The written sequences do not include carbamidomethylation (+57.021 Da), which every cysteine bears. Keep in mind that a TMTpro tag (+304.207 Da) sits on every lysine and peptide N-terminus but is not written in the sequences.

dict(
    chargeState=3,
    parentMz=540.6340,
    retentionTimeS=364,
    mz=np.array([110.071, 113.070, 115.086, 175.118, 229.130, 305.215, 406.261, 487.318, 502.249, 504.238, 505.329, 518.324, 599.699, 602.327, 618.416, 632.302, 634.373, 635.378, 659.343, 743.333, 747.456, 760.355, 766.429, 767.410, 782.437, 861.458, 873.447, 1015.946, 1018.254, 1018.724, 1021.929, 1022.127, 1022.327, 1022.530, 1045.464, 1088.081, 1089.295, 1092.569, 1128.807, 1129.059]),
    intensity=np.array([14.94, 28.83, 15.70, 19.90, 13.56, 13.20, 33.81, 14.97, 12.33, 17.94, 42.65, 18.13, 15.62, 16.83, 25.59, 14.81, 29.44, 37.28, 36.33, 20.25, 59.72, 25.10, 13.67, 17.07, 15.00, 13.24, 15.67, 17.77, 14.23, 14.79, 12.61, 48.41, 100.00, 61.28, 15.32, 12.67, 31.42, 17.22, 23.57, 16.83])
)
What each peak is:
y1: 175.118
y4: 504.238
y5: 632.302
y6: 760.355
y7: 873.447
b2: 505.329
b3: 618.416
b4: 747.456
y2-17: 229.130
y6-17: 743.333
b2-18: 487.318
tag ion: 305.215
Sequence: SLLEIQQEEAR (0.99)
Molecular formula: C63[13C]7H119N17[15N]2O24
Monoisotopic mass: 1618.8851 Da
Precursor mass error: -3.0 ppm
Cleavages seen: 7 of 10
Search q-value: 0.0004
Protein: GRB10-interacting GYF protein 2 (GIGYF2, Q6Y7W6)
Organism: Homo sapiens
Order taken from the database: S1-L2, E8-A10

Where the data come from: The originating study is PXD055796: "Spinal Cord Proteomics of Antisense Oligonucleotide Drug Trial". The sample was prepared from Homo sapiens. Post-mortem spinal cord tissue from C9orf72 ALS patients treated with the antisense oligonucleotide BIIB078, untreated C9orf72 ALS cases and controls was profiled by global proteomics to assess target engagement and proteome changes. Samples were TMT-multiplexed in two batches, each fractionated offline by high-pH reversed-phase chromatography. Conditions of this sample: run type: fraction series; material: spinal cord tissue; extract: high-pH reversed-phase peptide fraction; fraction: 62. The peptides result from digestion with trypsin. Mass spectrometer: Orbitrap Astral. Fragmentation method: HCD.